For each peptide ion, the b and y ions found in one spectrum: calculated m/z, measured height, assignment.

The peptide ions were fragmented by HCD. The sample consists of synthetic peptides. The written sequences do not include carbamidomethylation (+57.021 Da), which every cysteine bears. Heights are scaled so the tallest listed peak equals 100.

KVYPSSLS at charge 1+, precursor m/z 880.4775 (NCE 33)
219.134 3 y2
228.171 2 b2
306.166 4 y3
391.234 28 b3
393.198 4 y4
488.287 2 b4
490.251 100 y5
575.319 6 b5
653.314 58 y6
662.351 10 b6
775.435 17 b7

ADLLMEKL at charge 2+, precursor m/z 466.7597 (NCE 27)
132.102 37 y1
187.071 30 b2
260.197 42 y2
300.155 54 b3
389.239 21 y3
413.239 10 b4
520.280 100 y4
633.364 84 y5
746.448 48 y6
861.475 17 y7

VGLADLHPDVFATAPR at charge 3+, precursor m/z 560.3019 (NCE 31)
157.097 12 b2
175.119 8 y1
258.150 1 y5^2+
270.181 7 b3
272.172 5 y2
343.209 7 y3
444.257 12 y4
487.259 5 y9^2+
515.294 15 y5
555.788 23 y10^2+
612.330 8 y11^2+
662.362 11 y6
669.844 14 y12^2+
705.362 44 y13^2+
706.388 3 b7
752.893 2 b15^2+
761.430 14 y7
761.904 24 y14^2+
790.415 97 y15^2+
876.457 6 y8
918.468 4 b9
973.510 100 y9
1017.536 3 b10
1110.569 12 y10
1164.605 2 b11